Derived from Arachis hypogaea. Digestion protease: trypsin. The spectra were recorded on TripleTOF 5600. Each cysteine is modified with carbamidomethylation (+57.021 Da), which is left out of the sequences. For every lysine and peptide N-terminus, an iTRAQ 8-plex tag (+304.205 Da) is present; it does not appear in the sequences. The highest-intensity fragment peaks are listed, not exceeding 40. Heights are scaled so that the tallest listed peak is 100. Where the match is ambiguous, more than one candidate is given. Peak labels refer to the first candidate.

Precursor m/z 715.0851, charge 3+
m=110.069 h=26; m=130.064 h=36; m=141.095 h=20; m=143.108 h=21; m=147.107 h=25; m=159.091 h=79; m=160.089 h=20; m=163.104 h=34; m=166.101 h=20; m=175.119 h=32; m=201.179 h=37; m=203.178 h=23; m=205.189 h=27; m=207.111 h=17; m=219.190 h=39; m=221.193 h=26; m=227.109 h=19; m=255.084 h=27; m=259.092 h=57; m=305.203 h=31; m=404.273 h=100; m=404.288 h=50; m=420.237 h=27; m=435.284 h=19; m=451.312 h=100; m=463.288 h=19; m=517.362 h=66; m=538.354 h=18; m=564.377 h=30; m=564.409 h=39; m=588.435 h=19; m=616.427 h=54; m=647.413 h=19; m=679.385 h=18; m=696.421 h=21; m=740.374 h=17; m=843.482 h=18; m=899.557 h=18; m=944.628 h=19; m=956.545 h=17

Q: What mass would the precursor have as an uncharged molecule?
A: Mass (neutral) 2142.233 Da, computed as (m/z − 1.00728) × 3.

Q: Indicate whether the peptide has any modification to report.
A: No, there is none to report.

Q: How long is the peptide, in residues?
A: 15 residues in total.

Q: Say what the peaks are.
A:
mz,ion
451.312,y1
564.409,y2
899.557,y5
679.385,y10 2+
404.288,b1
517.362,b2
616.427,b3
944.628,b7
588.435,a3
159.091,immonium W

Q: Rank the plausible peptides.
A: VIVLGTGWGGTSFLK [0.99]

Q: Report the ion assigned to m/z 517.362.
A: The signal at m/z 517.362 corresponds to b2, namely the first 2 residues (VI), charge 1+.